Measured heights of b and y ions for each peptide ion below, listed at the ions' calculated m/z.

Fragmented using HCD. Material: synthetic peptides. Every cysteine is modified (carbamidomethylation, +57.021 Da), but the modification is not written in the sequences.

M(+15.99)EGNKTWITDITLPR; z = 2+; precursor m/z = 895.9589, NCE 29
175.12(5) y1
272.17(36) y2
277.09(18) b2
334.11(6) b3
385.26(12) y3
448.15(16) b4
486.30(19) y4
576.24(11) b5
599.39(53) y5
672.39(13) y11++
677.29(19) b6
714.41(18) y6
729.41(5) y12++
757.92(22) y13++
815.46(61) y7
822.44(8) y14++
928.55(58) y8
976.46(9) b8
1114.63(96) y9
1192.53(9) b10
1215.67(100) y10
1305.61(3) b11
1343.77(17) y11
1457.81(6) y12
1514.83(7) y13
1519.75(2) b13

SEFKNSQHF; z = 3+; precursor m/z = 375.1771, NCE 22
166.09(33) y1
217.08(30) b2
303.15(8) y2
380.69(14) y6++
454.22(100) y7++
518.24(9) y4
518.75(9) y8++
632.28(22) y5

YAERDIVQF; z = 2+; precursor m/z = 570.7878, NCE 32
166.09(31) y1
235.11(5) b2
294.14(13) y2
318.14(8) b5++
364.15(1) b3
374.68(4) b6++
393.21(1) y3
424.22(1) b7++
488.25(1) b8++
520.25(3) b4
635.28(32) b5
748.36(73) b6
777.43(2) y6
847.43(100) b7
906.47(8) y7
975.49(26) b8
977.51(6) y8

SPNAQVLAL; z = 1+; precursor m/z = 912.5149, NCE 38
132.10(2) y1
185.09(37) b2
203.14(4) y2
299.14(48) b3
370.17(100) b4
498.23(63) b5
597.30(21) b6

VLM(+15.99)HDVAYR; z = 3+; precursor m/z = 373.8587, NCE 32
175.12(28) y1
213.16(4) b2
249.13(1) b4++
306.64(2) b5++
338.18(16) y2
360.20(1) b3
380.69(93) y6++
409.22(45) y3
454.21(19) y7++
508.29(69) y4
510.75(4) y8++
612.28(3) b5
623.31(100) y5
760.37(59) y6
907.41(1) y7

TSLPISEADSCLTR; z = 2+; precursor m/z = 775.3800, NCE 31
175.12(7) y1
189.09(13) b2
276.17(3) y2
302.17(2) b3
389.25(2) y3
399.22(6) b4
512.31(1) b5
519.73(1) y9++
549.28(4) y4
576.27(1) y10++
624.80(43) y11++
636.31(26) y5
681.34(6) y12++
751.34(15) y6
822.38(25) y7
951.42(18) y8
1038.45(100) y9
1151.54(21) y10
1161.51(1) b11
1248.59(62) y11
1361.67(2) y12

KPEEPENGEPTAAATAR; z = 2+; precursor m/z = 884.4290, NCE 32
175.12(10) y1
226.15(20) b2
246.16(2) y2
347.20(4) y3
355.20(12) b3
418.24(5) y4
484.24(31) b4
489.28(5) y5
554.25(1) b10++
560.32(4) y6
581.29(1) b5
642.81(19) y13++
661.36(2) y7
707.33(3) y14++
710.34(4) b6
711.33(1) b14++
758.42(61) y8
771.86(1) y15++
820.38(35) y16++
824.38(4) b7
881.40(1) b8
887.46(7) y9
944.48(20) y10
1010.44(12) b9
1058.52(18) y11
1187.57(7) y12
1284.62(100) y13
1350.62(2) b13
1413.66(18) y14
1421.65(2) b14
1542.70(18) y15
1593.74(2) b16
1639.76(12) y16